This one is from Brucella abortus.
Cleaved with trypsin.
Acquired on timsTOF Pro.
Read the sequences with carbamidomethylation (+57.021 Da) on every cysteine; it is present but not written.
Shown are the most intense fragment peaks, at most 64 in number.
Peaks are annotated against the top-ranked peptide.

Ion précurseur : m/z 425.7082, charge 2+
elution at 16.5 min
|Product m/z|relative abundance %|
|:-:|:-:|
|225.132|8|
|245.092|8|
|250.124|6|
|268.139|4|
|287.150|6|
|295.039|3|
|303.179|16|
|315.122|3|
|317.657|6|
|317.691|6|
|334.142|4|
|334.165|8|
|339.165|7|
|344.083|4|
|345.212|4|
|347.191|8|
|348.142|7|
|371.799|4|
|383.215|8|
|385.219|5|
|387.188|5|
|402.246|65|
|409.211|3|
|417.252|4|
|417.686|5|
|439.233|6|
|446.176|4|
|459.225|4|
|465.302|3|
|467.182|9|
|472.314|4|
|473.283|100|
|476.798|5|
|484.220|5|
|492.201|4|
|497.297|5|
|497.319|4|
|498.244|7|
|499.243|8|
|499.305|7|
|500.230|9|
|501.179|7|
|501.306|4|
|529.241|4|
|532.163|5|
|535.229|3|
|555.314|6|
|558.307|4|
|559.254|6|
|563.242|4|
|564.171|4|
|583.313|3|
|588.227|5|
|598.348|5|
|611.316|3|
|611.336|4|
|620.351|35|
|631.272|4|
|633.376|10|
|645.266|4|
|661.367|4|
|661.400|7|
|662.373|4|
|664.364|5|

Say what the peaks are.
y2 at 303.179, internal-DFA at 334.142, y3-NH3 at 385.219, y3 at 402.246, y4 at 473.283, y5 at 620.351

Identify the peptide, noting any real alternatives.
1. DDFAVQR 99%